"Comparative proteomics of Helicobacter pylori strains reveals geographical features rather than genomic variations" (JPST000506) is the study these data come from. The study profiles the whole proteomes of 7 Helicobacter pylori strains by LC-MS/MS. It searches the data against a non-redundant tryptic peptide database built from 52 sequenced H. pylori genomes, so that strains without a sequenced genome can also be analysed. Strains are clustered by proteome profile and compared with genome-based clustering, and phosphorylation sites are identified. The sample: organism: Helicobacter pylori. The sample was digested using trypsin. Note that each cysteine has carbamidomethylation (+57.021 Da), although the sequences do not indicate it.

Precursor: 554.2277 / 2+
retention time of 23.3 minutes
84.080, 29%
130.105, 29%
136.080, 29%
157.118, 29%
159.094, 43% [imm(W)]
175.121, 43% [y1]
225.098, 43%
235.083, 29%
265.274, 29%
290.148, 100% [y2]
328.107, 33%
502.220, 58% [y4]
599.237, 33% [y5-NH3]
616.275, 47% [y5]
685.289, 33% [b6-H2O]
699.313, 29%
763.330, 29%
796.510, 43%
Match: GTWM[Oxidation]NPDDR [0.98]
Formula: C45H66N14O17S
Calculated mass: 1106.4451 Da
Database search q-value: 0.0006
Precursor neutral mass: 1106.441 Da
Order not shown by the fragments: G1-M4, P6-D7